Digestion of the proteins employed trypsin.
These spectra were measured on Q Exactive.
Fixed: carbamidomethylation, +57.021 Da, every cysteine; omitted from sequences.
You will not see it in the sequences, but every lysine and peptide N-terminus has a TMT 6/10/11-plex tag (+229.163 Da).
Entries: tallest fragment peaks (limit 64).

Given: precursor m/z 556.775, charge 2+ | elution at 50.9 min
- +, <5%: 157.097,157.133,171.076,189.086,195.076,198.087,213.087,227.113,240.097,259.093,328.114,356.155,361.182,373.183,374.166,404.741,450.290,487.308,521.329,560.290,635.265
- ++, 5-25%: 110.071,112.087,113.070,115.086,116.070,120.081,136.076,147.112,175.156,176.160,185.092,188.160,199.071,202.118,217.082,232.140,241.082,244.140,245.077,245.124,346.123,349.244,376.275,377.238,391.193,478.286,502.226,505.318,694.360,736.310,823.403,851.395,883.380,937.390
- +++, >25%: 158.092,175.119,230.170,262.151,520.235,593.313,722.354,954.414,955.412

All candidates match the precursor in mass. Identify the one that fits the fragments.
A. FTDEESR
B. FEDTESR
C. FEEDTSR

A, sequence FTDEESR.

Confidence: very high
What each peak is: 230.17 whole tag, 593.31 b3, 262.15 y2, 175.12 y1, 520.24 y4, 158.09 y1-NH3, 722.35 b4, 120.08 imm F, 245.12 y2-NH3, 377.24 b1, 112.09 imm R-NH3, 851.40 b5, 823.40 a5, 349.24 a1, 694.36 a4, 391.19 y3, 217.08 TD internal, 736.31 y6, 478.29 b2, 346.12 TDE internal, 241.08 EE-H2O internal, 245.08 DE internal, 502.23 y4-H2O, 244.14 y2-H2O, 199.07 TD-H2O internal, 189.09 TD-CO internal, 328.11 TDE-H2O internal, 635.27 y5, 450.29 a2, 374.17 y3-NH3, 259.09 EE internal, 373.18 y3-H2O